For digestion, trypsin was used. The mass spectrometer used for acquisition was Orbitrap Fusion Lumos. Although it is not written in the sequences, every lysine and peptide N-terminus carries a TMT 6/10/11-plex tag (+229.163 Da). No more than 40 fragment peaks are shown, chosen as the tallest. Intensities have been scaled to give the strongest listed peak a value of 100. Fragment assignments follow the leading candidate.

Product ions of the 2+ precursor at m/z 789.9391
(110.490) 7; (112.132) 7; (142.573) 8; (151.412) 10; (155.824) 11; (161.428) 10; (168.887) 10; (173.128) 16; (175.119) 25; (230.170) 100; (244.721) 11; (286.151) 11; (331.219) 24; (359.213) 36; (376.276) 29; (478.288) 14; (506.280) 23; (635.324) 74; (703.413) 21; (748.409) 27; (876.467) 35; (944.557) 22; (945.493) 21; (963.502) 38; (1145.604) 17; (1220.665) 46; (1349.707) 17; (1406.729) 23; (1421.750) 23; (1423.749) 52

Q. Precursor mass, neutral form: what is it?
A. 1577.864 Da, where the mass equals 2 times (m/z − 1.00728).

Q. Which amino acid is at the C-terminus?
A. Arginine, i.e. R.

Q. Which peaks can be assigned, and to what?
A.
175.119,y1 +R
703.413,y6
944.557,y8 +LQ
1220.665,y10 +FE
359.213,b1 +E
506.280,b2 +F
635.324,b3 +E
748.409,b4 +L
876.467,b5 +Q
963.502,b6 +S
286.151,y2-NH3
945.493,b6-H2O
1145.604,b8-H2O
331.219,a1
478.288,a2
230.170,tag ion

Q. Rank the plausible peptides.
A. EFELQSLSLQR (firm, 99%)

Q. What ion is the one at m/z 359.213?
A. m/z 359.213 is b1: the first residue (E), charge 1+.